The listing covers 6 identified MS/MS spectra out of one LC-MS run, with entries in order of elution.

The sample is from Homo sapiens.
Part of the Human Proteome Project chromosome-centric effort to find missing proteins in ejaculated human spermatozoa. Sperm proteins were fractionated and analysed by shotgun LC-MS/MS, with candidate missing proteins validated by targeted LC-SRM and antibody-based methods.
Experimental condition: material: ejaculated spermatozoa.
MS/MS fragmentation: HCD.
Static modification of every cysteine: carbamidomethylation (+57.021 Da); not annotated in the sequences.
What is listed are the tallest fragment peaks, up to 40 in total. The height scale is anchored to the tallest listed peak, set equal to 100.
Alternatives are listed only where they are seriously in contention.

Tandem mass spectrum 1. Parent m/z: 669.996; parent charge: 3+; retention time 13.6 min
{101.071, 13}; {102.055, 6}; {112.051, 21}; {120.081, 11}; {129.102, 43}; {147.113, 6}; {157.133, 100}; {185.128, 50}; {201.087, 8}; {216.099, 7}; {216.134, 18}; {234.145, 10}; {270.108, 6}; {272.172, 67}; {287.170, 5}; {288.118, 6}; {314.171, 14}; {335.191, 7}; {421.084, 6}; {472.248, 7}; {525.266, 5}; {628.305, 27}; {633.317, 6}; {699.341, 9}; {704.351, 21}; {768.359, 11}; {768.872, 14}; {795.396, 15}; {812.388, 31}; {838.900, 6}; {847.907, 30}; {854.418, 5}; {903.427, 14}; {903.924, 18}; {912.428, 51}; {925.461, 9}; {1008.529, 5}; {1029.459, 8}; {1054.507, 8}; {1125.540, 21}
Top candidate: AIEASEAAEQGRPPEHTSK (99%)
Modified residues: none
Molecular formula: C83H134N26O32
Protein: Importin subunit beta-1 (KPNB1, Q14974)
Protein positions: 294-312
Peak annotations:
101.071: immonium Q
102.055: immonium E
129.102: y1-H2O
147.113: y1
157.133: a2
185.128: b2
201.087: internal EA
216.134: y2-H2O
234.145: y2
270.108: internal EAS-H2O
288.118: internal EAS
314.171: b3
335.191: y3
633.317: y11++
704.351: b14++
768.872: b15++
795.396: y7
812.388: y15++
838.900: y16-H2O++
847.907: y16++
903.427: y17-H2O++
903.924: y17-NH3++
912.428: y17++
1008.529: y9

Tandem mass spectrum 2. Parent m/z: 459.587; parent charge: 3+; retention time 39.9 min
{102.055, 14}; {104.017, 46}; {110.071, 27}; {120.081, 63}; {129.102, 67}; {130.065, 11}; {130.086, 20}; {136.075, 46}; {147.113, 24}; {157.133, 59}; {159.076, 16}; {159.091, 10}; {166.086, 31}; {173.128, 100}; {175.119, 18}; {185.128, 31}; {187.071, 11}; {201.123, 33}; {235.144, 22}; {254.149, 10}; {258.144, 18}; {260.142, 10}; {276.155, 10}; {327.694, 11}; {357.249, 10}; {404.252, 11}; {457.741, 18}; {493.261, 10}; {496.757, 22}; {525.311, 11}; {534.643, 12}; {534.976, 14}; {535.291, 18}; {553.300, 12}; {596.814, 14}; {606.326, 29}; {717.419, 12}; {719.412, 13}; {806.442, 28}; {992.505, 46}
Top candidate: IASLGESLAMKEK (99%)
Modified residues: none
Molecular formula: C59H105N15O20S
Protein: Testis-specific gene 10 protein (TSGA10, Q9BZW7)
Protein positions: 284-296
Peak annotations:
102.055: immonium E
129.102: y1-H2O
130.086: y1-NH3
147.113: y1
157.133: a2
185.128: b2
254.149: b3-H2O
258.144: y2-H2O
276.155: y2
404.252: y3
496.757: y9++
535.291: y4
553.300: y10++
596.814: y11++
606.326: y5
719.412: y6
806.442: y7
992.505: y9

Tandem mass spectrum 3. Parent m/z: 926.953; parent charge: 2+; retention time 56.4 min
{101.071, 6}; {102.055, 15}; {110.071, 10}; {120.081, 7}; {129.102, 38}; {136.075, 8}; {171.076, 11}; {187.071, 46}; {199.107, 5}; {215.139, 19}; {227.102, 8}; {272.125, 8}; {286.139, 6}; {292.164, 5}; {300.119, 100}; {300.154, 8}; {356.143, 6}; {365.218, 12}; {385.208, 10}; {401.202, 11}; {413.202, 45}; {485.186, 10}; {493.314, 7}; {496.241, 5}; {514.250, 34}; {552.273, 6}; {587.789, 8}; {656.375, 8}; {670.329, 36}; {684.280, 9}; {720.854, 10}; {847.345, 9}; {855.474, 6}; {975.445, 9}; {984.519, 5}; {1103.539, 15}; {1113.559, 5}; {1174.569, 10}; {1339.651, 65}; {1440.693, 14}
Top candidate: (+42.01)-AGELTPEEEAQYKKAF (99%)
Modified residues: acetylation on the N-terminus
Molecular formula: C83H125N19O29
Protein: Calmodulin-like protein 5 (CALML5, Q9NZT1)
Protein positions: 2-17
Peak annotations:
101.071: immonium Q
102.055: immonium E
120.081: immonium F
136.075: immonium Y
171.076: b2
187.071: internal GE
199.107: internal TP
215.139: internal LT
227.102: internal PE
272.125: a3
292.164: internal YK
300.119: b3
300.154: internal GEL
356.143: internal PEE
365.218: y3
385.208: a4
401.202: internal GELT
413.202: b4
485.186: internal PEEE
493.314: y4
496.241: b5-H2O
514.250: b5
656.375: y5
670.329: y11++
684.280: internal PEEEAQ
720.854: y12++
855.474: y7
984.519: y8
1113.559: y9
1339.651: y11
1440.693: y12

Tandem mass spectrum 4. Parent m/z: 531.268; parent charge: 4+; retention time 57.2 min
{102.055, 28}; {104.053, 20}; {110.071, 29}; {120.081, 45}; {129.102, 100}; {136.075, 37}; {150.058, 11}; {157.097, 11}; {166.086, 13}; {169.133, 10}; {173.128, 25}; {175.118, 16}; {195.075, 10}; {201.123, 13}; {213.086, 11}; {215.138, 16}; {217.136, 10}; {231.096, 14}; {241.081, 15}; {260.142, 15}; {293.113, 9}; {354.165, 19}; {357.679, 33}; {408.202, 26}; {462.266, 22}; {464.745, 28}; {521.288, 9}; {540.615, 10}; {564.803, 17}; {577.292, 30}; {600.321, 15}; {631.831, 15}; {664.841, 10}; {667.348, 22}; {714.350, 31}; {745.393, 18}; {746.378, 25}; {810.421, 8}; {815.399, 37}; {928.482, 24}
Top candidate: EEIMKYEASILTHDSSIR (99%)
Modified residues: none
Molecular formula: C91H148N24O32S
Protein: Fibrinogen gamma chain (FGG, P02679)
Protein positions: 117-134
Peak annotations:
102.055: a1
104.053: immonium M
110.071: immonium H
136.075: immonium Y
173.128: internal SI-CO
175.118: y1
201.123: internal SI
215.138: internal LT
231.096: a2
241.081: b2-H2O
260.142: internal MK
293.113: internal YE
354.165: b3-H2O
357.679: y6++
408.202: y7++
462.266: y4
464.745: y8++
521.288: y9++
540.615: y14+++
564.803: y10++
577.292: y5
600.321: y11++
664.841: y12++
714.350: y6
746.378: y13++
810.421: y14++
815.399: y7
928.482: y8

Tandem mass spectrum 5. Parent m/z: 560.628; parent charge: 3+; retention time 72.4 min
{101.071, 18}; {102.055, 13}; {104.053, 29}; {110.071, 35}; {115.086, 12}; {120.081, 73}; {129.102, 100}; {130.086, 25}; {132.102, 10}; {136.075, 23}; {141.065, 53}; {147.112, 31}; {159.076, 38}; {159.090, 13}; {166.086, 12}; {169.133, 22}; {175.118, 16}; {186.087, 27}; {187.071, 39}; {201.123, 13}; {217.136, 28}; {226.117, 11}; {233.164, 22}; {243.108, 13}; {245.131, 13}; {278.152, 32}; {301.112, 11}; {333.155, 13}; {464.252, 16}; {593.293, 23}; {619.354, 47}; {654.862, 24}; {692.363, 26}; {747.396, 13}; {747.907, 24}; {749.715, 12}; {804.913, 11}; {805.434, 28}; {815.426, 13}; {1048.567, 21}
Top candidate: AN(+0.98)GQFIDKLVESVMK (95%); alternatively ANGQ(+0.98)FIDKLVESVMK (5%)
The fragments leave the site open.
Modified residues: deamidation on N2
Molecular formula: C74H122N18O24S
Protein: A-kinase anchor protein 4 (AKAP4, Q5JQC9)
Protein positions: 692-706
Peak annotations for the leading candidate:
101.071: immonium Q
102.055: immonium E
104.053: immonium M
120.081: immonium F
129.102: y1-H2O
130.086: y1-NH3
147.112: y1
159.076: a2
186.087: internal GQ
187.071: b2
278.152: y2
301.112: internal N(+0.98)GQ
333.155: internal GQF
464.252: y4
593.293: y5
654.862: y11++
692.363: y6
747.396: y13++
804.913: y14++
805.434: y7
1048.567: y9

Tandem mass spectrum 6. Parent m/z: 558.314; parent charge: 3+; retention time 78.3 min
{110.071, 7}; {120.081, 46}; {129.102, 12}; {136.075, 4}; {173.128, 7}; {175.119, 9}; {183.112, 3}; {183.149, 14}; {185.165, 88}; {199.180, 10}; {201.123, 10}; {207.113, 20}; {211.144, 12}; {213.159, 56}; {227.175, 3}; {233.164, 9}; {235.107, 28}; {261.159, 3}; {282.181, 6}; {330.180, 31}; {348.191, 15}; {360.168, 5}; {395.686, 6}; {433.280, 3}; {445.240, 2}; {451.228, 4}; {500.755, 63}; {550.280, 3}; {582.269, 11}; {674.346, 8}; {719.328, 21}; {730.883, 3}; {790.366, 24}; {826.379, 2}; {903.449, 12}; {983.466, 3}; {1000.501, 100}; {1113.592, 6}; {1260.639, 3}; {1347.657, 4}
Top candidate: VLISFLPLAHMFER (99%)
Modified residues: none
Molecular formula: C80H125N19O18S
Protein: Long-chain-fatty-acid--CoA ligase 6 (ACSL6, Q9UKU0)
Protein positions: 315-328
Peak annotations:
110.071: immonium H
120.081: immonium F
173.128: internal IS-CO
175.119: y1
183.112: internal IS-H2O
183.149: internal LP-CO
185.165: a2
199.180: internal LI-CO
201.123: internal IS
207.113: internal SF-CO
211.144: internal LP
213.159: b2
227.175: internal LI
233.164: internal FL-CO
235.107: internal SF
261.159: internal FL
282.181: internal PLA
330.180: internal ISF-H2O
348.191: internal ISF
360.168: y5++
395.686: y6++
451.228: y3
500.755: y8++
550.280: internal PLAHM
582.269: y4
674.346: y11++
719.328: y5
730.883: y12++
790.366: y6
903.449: y7
983.466: y8-NH3
1000.501: y8
1113.592: y9